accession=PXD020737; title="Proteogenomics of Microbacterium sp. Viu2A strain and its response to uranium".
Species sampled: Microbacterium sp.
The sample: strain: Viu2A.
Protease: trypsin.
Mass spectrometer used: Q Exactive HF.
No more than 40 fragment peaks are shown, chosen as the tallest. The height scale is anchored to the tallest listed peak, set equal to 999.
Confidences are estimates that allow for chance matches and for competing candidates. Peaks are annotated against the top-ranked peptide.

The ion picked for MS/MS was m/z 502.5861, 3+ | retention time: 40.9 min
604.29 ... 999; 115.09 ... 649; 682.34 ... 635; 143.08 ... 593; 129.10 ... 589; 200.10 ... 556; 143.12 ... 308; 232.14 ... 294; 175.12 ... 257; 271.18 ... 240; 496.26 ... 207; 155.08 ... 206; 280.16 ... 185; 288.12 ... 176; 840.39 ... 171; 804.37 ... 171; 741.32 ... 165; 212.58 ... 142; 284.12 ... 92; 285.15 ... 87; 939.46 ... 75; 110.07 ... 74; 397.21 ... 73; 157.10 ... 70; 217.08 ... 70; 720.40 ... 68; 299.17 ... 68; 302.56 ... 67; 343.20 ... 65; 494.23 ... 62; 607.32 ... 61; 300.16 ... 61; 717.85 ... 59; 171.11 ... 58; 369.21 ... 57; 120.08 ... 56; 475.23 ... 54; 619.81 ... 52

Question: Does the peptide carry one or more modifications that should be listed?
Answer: No modifications to list.

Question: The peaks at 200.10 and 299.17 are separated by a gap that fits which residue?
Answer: Spacing 99.07 -> valine (V), residue mass 99.07.

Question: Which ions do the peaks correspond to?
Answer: 175.12 is y1 | 280.16 is y5(2+) | 604.29 is y11(2+) | 682.34 is y13(2+) | 717.85 is y14(2+) | 143.08 is b2 | 200.10 is b3 | 299.17 is b4 | 804.37 is y7-17 | 115.09 is a2 | 271.18 is a4 | 129.10 is GV-28 internal | 143.12 is AV-28 internal | 157.10 is GV internal | 171.11 is AV internal | 217.08 is SE internal | 288.12 is SEA internal | 300.16 is EAV internal | 120.08 is immonium F

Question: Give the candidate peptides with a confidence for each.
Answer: AAGVSEAVFDRGGNR
Estimated confidence: high, 99%
Could also be: none close

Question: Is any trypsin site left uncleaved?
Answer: Count: 1. Location: after R11.